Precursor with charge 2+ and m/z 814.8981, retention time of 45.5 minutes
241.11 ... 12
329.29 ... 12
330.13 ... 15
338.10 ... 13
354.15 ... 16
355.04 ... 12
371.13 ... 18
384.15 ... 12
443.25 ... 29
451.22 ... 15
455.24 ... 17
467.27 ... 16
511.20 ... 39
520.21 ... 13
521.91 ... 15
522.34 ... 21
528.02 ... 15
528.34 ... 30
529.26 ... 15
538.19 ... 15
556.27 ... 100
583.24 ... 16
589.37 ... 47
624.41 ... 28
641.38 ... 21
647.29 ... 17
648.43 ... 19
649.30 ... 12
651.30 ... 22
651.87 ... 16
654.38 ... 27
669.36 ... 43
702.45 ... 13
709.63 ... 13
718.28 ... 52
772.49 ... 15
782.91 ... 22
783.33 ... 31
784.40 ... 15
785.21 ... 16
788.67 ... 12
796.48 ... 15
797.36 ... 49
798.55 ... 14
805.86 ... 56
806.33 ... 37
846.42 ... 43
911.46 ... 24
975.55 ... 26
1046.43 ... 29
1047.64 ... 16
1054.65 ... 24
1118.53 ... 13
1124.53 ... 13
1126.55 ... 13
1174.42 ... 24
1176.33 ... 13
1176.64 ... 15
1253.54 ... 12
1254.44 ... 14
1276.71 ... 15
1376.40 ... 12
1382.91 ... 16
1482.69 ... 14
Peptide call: AAALQGAAEGAANEGTAR
Reliability: 0.90
Modifications: none
Calculated monoisotopic mass: 1627.7914 Da
Error: -6.0 ppm
Intensity explained: 29%
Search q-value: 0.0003
Source protein: Uncharacterized protein (AB1Y20_017272, A0AB34JMY3)
Protein's organism: Prymnesium parvum
Neutral mass: 1627.782 Da
Annotated peaks: y3-NH3+ at 330.13 | b5+ at 455.24 | b7+ at 583.24 | y6+ at 647.29 | y14++ at 651.87 | b8+ at 654.38 | y7+ at 718.28 | b9+ at 783.33 | b9+ iso1 at 784.40 | parent-H2O++ at 805.86 | y9+ at 846.42 | b11+ at 911.46 | y10+ at 975.55 | y11+ at 1046.43 | y13+ at 1174.42

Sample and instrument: Sampled organism(s): Prymnesium parvum. Sample conditions: strain: 12B1; material: lyophilized cell pellet; extract: tryptic peptides (urea/SDS lysate). The proteins underwent trypsin digestion. Instrument: Orbitrap Fusion, CID. MS2 resolution: low (0.5 m/z tolerance).